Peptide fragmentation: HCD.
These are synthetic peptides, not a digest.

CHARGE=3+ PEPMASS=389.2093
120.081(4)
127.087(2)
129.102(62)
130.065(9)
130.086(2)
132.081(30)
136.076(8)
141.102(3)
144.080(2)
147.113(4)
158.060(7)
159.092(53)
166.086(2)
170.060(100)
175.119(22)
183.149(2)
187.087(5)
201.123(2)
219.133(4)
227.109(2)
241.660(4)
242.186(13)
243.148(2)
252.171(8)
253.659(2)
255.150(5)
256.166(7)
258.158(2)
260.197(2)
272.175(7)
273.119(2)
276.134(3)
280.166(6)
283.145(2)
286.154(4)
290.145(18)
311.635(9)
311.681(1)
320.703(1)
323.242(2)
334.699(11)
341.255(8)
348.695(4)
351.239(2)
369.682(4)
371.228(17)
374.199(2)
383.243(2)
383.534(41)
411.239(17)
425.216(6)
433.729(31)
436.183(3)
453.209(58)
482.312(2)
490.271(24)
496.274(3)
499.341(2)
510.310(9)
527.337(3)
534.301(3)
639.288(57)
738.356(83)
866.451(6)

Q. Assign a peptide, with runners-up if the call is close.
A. WIKVWYDR [very high, 99%]

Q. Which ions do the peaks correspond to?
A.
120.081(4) n/a
127.087(2) n/a
129.102(62) n/a
130.065(9) n/a
130.086(2) n/a
132.081(30) n/a
136.076(8) imm Y
141.102(3) n/a
144.080(2) n/a
147.113(4) n/a
158.060(7) n/a
159.092(53) imm W
166.086(2) n/a
170.060(100) n/a
175.119(22) y1+
183.149(2) n/a
187.087(5) n/a
201.123(2) n/a
219.133(4) n/a
227.109(2) y3++
241.660(4) n/a
242.186(13) internal-IK
243.148(2) n/a
252.171(8) n/a
253.659(2) n/a
255.150(5) n/a
256.166(7) n/a
258.158(2) internal-VW-CO
260.197(2) n/a
272.175(7) a2+
273.119(2) y2-NH3+
276.134(3) n/a
280.166(6) n/a
283.145(2) n/a
286.154(4) internal-VW
290.145(18) y2+
311.635(9) y4-NH3++
311.681(1) n/a
320.703(1) n/a
323.242(2) n/a
334.699(11) n/a
341.255(8) internal-IKV
348.695(4) b5-NH3++
351.239(2) n/a
369.682(4) y5++
371.228(17) n/a
374.199(2) n/a
383.243(2) n/a
383.534(41) prec-NH3+++
411.239(17) b3-NH3+
425.216(6) y6-NH3++
433.729(31) y6++
436.183(3) y3-NH3+
453.209(58) y3+
482.312(2) n/a
490.271(24) y7++
496.274(3) n/a
499.341(2) a4+
510.310(9) b4-NH3+
527.337(3) b4+
534.301(3) n/a
639.288(57) y4+
738.356(83) y5+
866.451(6) y6+

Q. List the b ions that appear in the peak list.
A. b4.